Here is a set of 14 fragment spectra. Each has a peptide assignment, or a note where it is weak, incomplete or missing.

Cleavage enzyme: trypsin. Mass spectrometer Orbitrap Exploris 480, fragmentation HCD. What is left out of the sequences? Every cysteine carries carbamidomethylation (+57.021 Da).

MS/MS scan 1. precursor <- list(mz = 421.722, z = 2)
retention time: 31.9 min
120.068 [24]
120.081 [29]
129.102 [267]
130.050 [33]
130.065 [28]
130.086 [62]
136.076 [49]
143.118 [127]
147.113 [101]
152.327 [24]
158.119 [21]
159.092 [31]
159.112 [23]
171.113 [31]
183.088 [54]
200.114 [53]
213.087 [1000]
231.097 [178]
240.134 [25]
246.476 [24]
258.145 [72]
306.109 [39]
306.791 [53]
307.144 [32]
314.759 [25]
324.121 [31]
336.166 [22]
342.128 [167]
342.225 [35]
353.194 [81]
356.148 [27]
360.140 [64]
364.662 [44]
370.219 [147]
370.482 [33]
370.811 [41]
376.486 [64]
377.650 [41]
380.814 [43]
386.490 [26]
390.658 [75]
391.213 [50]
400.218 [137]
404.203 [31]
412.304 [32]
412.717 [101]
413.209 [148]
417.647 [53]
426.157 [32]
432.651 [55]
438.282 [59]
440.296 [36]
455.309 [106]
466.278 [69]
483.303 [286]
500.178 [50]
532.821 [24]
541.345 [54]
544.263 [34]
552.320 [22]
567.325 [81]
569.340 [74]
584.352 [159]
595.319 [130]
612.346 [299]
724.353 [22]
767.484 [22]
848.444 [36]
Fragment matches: no assignments
Best hit: no peptide assigned

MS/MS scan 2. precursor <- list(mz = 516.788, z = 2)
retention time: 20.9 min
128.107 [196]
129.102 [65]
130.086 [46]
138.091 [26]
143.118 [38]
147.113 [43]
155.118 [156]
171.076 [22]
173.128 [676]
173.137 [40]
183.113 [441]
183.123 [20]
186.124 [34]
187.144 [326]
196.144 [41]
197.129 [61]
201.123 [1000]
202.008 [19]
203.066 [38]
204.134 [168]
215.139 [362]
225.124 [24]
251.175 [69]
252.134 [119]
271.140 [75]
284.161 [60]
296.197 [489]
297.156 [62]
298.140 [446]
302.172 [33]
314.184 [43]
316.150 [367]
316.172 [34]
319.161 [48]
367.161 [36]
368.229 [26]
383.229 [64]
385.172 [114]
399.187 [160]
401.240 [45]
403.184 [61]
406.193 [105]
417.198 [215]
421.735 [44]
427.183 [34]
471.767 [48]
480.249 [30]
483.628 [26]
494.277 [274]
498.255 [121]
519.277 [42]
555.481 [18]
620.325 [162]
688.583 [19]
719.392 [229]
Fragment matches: 147.113 -> y1 +K, 204.134 -> y2 +G, 319.161 -> y3 +D, 406.193 -> y4 +S, 519.277 -> y5 +I, 620.325 -> y6 +T, 719.392 -> y7 +V, 314.184 -> b2 +AK[+114.0429], 129.102 -> y1-H2O, 130.086 -> y1-NH3, 186.124 -> y2-H2O, 297.156 -> b2-NH3
Best hit: AK[+114.0429]VTISDGK 90%
Theoretical neutral mass: 1031.5611 Da

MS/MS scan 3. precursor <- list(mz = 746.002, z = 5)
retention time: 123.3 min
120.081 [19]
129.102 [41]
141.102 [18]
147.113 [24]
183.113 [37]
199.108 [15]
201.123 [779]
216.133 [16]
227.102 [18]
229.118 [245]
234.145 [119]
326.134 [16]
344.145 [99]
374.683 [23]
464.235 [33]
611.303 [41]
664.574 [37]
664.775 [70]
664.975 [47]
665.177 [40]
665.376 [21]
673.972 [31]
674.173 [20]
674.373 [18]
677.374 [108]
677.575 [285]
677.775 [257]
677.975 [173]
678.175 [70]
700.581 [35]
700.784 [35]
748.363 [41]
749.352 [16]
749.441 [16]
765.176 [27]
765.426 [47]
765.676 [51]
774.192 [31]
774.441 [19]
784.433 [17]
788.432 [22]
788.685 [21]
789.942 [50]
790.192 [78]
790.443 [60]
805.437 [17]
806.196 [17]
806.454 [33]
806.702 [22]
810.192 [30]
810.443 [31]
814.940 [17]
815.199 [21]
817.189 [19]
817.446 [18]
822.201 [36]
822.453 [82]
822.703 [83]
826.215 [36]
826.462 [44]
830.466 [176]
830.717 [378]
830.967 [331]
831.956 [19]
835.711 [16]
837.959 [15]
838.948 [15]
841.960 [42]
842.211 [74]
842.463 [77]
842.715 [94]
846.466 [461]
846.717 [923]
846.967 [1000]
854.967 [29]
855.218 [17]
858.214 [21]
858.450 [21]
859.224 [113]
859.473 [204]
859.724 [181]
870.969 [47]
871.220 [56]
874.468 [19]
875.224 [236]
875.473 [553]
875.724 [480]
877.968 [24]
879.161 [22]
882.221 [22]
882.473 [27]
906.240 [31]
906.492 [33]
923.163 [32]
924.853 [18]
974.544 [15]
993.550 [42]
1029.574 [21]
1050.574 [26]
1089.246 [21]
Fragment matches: 147.113 -> y1 +K, 234.145 -> y2 +S, 464.235 -> y4 +TE, 611.303 -> y5 +F, 748.363 -> y6 +H, 374.683 -> y6++, 805.437 -> y21+++, 677.374 -> y29^5, 229.118 -> b2 +DL, 344.145 -> b3 +D, 993.550 -> b26+++, 129.102 -> y1-H2O, 216.133 -> y2-H2O, 326.134 -> b3-H2O, 201.123 -> a2, 120.081 -> F immonium, 677.575 -> y29^5 iso1, 677.775 -> y29^5 iso2, 677.975 -> y29^5 iso3
Best hit: DLDPEVFQRLVITARSIAIM[+15.9949]RPNNLVHFTESK 90%
Theoretical neutral mass: 3724.9723 Da

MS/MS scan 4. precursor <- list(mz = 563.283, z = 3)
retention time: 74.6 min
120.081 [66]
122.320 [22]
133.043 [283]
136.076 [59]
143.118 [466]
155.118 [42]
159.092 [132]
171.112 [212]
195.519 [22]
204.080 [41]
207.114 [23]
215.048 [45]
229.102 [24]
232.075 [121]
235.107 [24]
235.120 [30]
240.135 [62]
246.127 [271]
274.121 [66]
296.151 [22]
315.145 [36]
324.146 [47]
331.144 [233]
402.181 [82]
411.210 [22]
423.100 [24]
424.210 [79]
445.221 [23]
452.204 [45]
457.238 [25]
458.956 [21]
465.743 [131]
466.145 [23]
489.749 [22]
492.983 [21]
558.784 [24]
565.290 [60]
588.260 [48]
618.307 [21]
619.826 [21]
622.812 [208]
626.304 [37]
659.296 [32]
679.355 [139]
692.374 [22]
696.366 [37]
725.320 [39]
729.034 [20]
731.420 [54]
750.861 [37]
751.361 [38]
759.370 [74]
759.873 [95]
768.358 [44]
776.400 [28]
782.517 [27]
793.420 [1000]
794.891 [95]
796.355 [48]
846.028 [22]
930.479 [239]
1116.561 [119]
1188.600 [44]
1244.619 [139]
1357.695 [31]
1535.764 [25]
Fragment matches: no assignments
Best hit: no confident match

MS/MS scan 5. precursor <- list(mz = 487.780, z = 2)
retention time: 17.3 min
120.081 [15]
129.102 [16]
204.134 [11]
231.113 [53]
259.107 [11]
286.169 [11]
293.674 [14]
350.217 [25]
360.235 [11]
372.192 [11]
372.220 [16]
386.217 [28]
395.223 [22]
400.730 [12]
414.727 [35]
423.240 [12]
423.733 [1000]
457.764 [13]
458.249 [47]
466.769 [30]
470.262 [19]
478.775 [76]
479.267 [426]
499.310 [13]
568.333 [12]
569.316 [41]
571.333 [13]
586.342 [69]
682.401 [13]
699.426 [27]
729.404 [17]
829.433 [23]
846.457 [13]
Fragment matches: 204.134 -> y2 +GK, 360.235 -> y3 +R, 259.107 -> b2 +[-17.0265]-QF, 372.192 -> b3 +L, 386.217 -> b6++ +SRR, 414.727 -> b7++ +G, 129.102 -> y1-H2O, 499.310 -> y4-NH3, 586.342 -> y5-NH3, 293.674 -> y5-NH3++, 699.426 -> y6-NH3, 350.217 -> y6-NH3++, 231.113 -> a2, 478.775 -> parent-H2O++, 479.267 -> parent-NH3++, 120.081 -> F immonium
Best hit: [-17.0265]-QFLSRRGK 85%
Theoretical neutral mass: 973.5457 Da

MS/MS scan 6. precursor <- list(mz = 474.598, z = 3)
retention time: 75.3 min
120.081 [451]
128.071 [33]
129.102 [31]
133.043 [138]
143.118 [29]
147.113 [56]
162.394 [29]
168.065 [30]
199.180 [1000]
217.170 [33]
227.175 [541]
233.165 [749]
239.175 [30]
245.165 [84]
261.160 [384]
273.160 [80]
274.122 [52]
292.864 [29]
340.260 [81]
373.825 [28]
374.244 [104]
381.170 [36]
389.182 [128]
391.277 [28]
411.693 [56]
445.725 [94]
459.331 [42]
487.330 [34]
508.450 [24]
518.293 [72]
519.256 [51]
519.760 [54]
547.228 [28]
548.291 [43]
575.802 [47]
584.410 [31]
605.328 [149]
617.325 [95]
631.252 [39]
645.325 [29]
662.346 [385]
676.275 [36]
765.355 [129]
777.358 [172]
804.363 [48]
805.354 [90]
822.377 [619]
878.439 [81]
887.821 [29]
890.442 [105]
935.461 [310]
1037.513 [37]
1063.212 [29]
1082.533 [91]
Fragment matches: 147.113 -> y1 +K, 518.293 -> y3 +K[+114.0429]E, 605.328 -> y4 +S, 662.346 -> y5 +G, 822.377 -> y6 +C, 411.693 -> y6++, 935.461 -> y7 +I, 1082.533 -> y8 +F, 227.175 -> b2 +LL, 340.260 -> b3 +L, 487.330 -> b4 +F, 129.102 -> y1-H2O, 645.325 -> y5-NH3, 804.363 -> y6-H2O, 805.354 -> y6-NH3, 199.180 -> a2, 459.331 -> a4, 233.165 -> internal LF-CO, 261.160 -> internal LF, 274.122 -> internal IC, 374.244 -> internal LLF, 547.228 -> internal CGSK[+114.0429], 120.081 -> F immonium, 133.043 -> C(cam) immonium
Best hit: LLLFICGSK[+114.0429]EK 99%
Theoretical neutral mass: 1420.7748 Da

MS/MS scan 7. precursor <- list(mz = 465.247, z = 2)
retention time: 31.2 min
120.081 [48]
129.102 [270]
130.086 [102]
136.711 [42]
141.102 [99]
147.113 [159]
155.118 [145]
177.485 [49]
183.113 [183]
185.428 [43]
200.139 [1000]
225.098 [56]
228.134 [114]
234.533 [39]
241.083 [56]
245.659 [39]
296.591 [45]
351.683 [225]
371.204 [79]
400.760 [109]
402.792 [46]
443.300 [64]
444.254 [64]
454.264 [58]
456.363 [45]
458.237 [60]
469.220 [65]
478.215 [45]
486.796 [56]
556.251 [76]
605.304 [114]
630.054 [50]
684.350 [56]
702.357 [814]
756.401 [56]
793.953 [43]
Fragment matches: 147.113 -> y1 +K, 371.204 -> y3 +HS, 458.237 -> y4 +S, 605.304 -> y5 +F, 702.357 -> y6 +P, 351.683 -> y6++, 228.134 -> b2 +NI, 129.102 -> y1-H2O, 130.086 -> y1-NH3, 684.350 -> y6-H2O, 200.139 -> a2, 225.098 -> internal SH, 469.220 -> internal PFSH, 556.251 -> internal PFSHS, 120.081 -> F immonium
Best hit: NIPFSHSK 90%
Theoretical neutral mass: 928.4767 Da

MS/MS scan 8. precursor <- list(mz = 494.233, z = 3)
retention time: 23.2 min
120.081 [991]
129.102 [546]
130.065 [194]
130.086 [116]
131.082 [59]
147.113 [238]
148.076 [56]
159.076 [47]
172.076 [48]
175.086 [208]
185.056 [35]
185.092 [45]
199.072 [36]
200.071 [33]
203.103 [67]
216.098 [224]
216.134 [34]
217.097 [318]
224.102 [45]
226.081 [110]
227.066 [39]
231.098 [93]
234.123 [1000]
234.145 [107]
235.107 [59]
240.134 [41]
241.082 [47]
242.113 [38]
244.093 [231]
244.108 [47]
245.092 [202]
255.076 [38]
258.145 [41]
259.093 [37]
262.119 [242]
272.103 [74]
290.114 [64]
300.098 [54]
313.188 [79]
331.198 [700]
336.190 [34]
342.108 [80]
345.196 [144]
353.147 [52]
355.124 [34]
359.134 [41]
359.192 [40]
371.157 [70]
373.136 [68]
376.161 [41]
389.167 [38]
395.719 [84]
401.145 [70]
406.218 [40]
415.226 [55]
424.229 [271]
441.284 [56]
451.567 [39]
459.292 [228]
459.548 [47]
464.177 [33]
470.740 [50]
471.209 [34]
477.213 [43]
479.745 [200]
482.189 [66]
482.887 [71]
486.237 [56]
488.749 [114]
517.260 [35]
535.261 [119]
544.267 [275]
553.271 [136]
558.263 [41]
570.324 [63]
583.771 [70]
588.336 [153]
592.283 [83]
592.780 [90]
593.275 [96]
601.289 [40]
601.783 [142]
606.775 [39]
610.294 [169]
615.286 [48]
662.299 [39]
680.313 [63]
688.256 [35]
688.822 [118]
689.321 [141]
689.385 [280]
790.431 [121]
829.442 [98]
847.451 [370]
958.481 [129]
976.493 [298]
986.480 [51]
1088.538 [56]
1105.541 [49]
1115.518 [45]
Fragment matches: 147.113 -> y1 +K, 203.103 -> y3++ +EE, 331.198 -> y5++ +KK, 790.431 -> y6 +E, 395.719 -> y6++, 1105.541 -> y9 +DEA, 553.271 -> y9++, 129.102 -> y1-H2O, 130.086 -> y1-NH3, 258.145 -> y2-H2O, 544.267 -> y9-H2O++
Best hit: M[+15.9949]EVDEAEKKEEK 35%

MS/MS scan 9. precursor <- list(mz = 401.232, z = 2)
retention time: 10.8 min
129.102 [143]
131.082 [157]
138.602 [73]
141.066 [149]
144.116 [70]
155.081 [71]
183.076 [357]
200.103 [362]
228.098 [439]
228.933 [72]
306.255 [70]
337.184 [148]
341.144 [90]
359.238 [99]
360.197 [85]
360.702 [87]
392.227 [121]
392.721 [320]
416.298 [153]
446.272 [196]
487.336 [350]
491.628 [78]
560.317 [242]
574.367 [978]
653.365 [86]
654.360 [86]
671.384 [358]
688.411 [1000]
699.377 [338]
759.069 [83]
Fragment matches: 446.272 -> y4, 574.367 -> y5 +K, 688.411 -> y6 +N, 228.098 -> b2 +[+42.0106]-AN, 129.102 -> y1-H2O, 671.384 -> y6-NH3, 200.103 -> a2, 392.227 -> parent-H2O++, 392.721 -> parent-NH3++
Best hit: [+42.0106]-ANKGNKK 50%

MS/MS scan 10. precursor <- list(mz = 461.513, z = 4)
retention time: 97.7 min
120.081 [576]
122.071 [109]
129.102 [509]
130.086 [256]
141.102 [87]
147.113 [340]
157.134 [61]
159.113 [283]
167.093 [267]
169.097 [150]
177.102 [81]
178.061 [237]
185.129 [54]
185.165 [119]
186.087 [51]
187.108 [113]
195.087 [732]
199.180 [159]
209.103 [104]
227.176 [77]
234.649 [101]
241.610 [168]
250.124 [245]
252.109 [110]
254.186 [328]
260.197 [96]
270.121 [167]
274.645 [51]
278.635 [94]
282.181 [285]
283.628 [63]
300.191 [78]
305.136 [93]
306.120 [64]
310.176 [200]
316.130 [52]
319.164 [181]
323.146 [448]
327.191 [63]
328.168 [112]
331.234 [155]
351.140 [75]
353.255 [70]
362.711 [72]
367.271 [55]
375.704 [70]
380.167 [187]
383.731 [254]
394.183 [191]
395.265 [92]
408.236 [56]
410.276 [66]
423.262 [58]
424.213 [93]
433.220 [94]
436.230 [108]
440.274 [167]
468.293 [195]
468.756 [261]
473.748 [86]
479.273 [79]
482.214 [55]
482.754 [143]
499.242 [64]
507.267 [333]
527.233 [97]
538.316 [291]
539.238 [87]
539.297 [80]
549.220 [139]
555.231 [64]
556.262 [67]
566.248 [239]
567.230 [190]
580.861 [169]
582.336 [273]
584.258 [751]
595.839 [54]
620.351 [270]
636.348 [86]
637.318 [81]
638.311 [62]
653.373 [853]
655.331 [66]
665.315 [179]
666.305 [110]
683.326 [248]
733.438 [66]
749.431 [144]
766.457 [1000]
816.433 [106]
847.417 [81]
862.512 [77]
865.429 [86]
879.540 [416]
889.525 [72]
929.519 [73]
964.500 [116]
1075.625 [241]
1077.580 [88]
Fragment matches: 147.113 -> y1 +K, 766.457 -> y6, 383.731 -> y6++, 879.540 -> y7 +I, 440.274 -> y7++, 865.429 -> b7, 433.220 -> b7++, 964.500 -> b8 +V, 482.754 -> b8++, 1077.580 -> b9 +I, 539.297 -> b9++, 129.102 -> y1-H2O, 130.086 -> y1-NH3, 749.431 -> y6-NH3, 862.512 -> y7-NH3, 847.417 -> b7-H2O, 424.213 -> b7-H2O++, 473.748 -> b8-H2O++, 282.181 -> internal SVI-H2O, 300.191 -> internal SVI, 120.081 -> F immonium
Best hit: MFQKDKSVIQLHLQK 30%; MFQKDKSVILQHLQK 15%
Two adjacent residues could be the other way round.

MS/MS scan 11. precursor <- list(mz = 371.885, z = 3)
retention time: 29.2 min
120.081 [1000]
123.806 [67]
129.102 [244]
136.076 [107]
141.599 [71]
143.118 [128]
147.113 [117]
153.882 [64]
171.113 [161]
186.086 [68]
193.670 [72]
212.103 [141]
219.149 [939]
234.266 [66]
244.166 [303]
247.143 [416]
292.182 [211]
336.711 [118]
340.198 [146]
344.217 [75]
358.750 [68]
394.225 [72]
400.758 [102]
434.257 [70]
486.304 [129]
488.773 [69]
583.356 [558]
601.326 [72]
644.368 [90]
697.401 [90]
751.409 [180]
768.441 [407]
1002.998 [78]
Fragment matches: 147.113 -> y1 +K, 244.166 -> y2 +P, 486.304 -> y4 +NK, 583.356 -> y5 +P, 292.182 -> y5++, 697.401 -> y6 +N, 768.441 -> y7 +A, 434.257 -> y8++ +V, 247.143 -> b2 +VF, 129.102 -> y1-H2O, 751.409 -> y7-NH3, 219.149 -> a2, 143.118 -> internal VA-CO, 171.113 -> internal VA, 186.086 -> internal AN, 212.103 -> internal NP, 340.198 -> internal PNK, 120.081 -> F immonium
Best hit: VFVANPNKPK 90%
Theoretical neutral mass: 1112.6342 Da

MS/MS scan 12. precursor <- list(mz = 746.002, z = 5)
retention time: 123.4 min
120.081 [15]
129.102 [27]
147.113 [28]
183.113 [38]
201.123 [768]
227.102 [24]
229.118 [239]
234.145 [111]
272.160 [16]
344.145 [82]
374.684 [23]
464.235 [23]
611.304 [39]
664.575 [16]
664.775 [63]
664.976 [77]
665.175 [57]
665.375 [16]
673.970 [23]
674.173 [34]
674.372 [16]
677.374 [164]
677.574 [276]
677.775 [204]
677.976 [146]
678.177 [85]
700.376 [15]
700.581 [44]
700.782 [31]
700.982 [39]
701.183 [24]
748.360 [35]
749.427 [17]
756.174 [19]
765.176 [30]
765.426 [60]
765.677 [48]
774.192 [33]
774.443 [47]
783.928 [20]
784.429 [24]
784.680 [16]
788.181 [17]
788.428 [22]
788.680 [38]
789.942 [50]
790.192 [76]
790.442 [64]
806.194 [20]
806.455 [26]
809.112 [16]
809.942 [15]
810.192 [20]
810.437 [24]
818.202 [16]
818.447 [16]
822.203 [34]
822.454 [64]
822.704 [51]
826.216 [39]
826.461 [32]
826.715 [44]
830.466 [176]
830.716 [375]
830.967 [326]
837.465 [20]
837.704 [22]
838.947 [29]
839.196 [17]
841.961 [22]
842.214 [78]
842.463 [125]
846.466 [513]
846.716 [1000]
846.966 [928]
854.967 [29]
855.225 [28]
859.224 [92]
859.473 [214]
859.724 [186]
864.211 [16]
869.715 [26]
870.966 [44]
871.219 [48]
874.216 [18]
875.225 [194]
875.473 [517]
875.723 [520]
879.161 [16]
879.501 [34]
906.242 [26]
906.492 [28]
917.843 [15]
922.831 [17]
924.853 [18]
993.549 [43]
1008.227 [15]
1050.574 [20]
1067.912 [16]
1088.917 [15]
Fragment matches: 147.113 -> y1 +K, 234.145 -> y2 +S, 464.235 -> y4 +TE, 611.304 -> y5 +F, 748.360 -> y6 +H, 374.684 -> y6++, 677.374 -> y29^5, 700.376 -> y30^5 +D, 229.118 -> b2 +DL, 344.145 -> b3 +D, 922.831 -> b24+++, 993.549 -> b26+++ +LV, 129.102 -> y1-H2O, 201.123 -> a2, 120.081 -> F immonium, 677.574 -> y29^5 iso1, 677.775 -> y29^5 iso2, 677.976 -> y29^5 iso3, 700.581 -> y30^5 iso1, 700.782 -> y30^5 iso2, 700.982 -> y30^5 iso3
Best hit: DLDPEVFQRLVITARSIAIM[+15.9949]RPNNLVHFTESK 90%
Theoretical neutral mass: 3724.9723 Da

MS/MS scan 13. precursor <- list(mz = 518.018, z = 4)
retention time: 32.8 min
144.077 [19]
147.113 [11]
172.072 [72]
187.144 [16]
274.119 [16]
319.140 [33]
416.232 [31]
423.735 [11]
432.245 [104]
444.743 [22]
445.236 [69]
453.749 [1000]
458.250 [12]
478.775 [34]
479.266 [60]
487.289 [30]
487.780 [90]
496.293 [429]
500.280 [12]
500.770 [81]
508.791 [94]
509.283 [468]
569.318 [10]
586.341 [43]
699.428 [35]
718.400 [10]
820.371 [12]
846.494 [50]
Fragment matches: no assignments
Best hit: unidentified

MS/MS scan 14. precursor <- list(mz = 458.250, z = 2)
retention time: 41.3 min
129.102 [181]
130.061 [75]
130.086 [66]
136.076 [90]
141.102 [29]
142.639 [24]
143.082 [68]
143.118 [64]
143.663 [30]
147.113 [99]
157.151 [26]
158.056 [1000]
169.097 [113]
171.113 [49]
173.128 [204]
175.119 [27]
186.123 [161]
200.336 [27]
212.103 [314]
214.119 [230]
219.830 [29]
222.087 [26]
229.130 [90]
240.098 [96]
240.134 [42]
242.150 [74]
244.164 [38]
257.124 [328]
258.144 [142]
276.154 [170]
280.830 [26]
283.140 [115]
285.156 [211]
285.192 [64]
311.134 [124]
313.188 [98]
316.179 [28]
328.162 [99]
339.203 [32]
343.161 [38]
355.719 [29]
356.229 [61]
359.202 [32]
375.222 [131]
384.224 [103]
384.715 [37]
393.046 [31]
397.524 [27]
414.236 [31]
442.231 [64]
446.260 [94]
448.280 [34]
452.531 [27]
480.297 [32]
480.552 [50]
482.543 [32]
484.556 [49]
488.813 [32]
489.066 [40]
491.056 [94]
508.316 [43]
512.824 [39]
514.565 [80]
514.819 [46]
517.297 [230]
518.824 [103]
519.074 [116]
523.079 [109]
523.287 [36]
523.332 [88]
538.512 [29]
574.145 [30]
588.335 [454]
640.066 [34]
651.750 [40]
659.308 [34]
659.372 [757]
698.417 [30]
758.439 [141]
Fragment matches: 147.113 -> y1 +K, 375.222 -> y3 +LD, 446.260 -> y4 +A, 517.297 -> y5 +A, 588.335 -> y6 +A, 659.372 -> y7 +A, 257.124 -> b3 +ANA, 328.162 -> b4 +A, 129.102 -> y1-H2O, 130.086 -> y1-NH3, 240.098 -> b3-NH3, 311.134 -> b4-NH3, 229.130 -> a3, 214.119 -> internal AAA, 285.156 -> internal AAAA
Best hit: ANAAAAALDK 90%
Theoretical neutral mass: 914.4821 Da